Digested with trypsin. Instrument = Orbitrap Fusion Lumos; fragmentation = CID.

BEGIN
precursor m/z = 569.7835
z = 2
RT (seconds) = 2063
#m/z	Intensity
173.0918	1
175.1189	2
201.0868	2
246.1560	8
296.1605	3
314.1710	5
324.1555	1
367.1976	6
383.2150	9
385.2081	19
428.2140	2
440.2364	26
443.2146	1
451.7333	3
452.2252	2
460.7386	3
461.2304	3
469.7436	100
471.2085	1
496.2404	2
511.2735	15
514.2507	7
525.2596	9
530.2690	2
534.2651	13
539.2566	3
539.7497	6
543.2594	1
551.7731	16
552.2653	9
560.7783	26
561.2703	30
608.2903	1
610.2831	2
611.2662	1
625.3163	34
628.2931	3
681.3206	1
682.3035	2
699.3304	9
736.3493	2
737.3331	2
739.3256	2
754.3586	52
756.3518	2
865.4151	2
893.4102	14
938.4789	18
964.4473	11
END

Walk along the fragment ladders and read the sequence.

In neutral form, the 2+ precursor at m/z 569.7835 has a mass of 1137.552 Da.

y ladder, read from the C-terminal end, beginning with water plus a proton (19.018):
y1 175.1189: +156.1011 = R
y2 246.1560: +71.0371 = A
y3 383.2150: +137.0590 = H
y4 440.2364: +57.0214 = G
y5 511.2735: +71.0371 = A
y6 625.3163: +114.0428 = N
y7 754.3586: +129.0423 = E
y? 938.4789: +184.1203 = perhaps A + L/I (order unknown)
Delta (MH+ - last y): 200.08 = perhaps A + E, or C + P (order unknown)

Series: b; read from: N-terminus; start: a proton (1.007):
b2 201.0868: +200.0795 = perhaps A + E, or C + P (order unknown)
b? 385.2081: +184.1213 = perhaps A + L/I (order unknown)
b? 514.2507: +129.0426 = E
b? 628.2931: +114.0424 = N
b? 699.3304: +71.0373 = A
b? 756.3518: +57.0214 = G
b? 893.4102: +137.0584 = H
b? 964.4473: +71.0371 = A
Whole peptide (MH+, less water) minus the last b ion: 156.10 = R

Reading, N- to C-terminus: [200.0795][184.1213]ENAGHAR (unresolved stretches are given as masses).

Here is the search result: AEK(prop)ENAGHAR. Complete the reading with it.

- AE: calculated 200.080, observed 200.0795
- K(prop): calculated 184.121, observed 184.1213
Total: 1137.553 Da calculated, 1137.552 Da from the precursor.

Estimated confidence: 90%
Peak assignments: 173.09 -> a2, 175.12 -> y1, 201.09 -> b2, 246.16 -> y2, 296.16 -> internal EK(prop)-H2O, 314.17 -> internal EK(prop), 367.20 -> b3-H2O, 383.22 -> y3, 385.21 -> b3, 428.21 -> internal K(prop)EN, 440.24 -> y4, 443.21 -> internal EK(prop)E, 460.74 -> y8-H2O++, 461.23 -> y8-NH3++, 469.74 -> y8++, 496.24 -> b4-H2O, 511.27 -> y5, 514.25 -> b4, 525.26 -> y9-H2O++, 534.27 -> y9++, 560.78 -> parent-H2O++, 561.27 -> parent-NH3++, 608.29 -> y6-NH3, 610.28 -> b5-H2O, 611.27 -> b5-NH3, 625.32 -> y6, 628.29 -> b5, 681.32 -> b6-H2O, 682.30 -> b6-NH3, 699.33 -> b6, 736.35 -> y7-H2O, 737.33 -> y7-NH3, 739.33 -> b7-NH3, 754.36 -> y7, 756.35 -> b7, 865.42 -> a8, 893.41 -> b8, 938.48 -> y8, 964.45 -> b9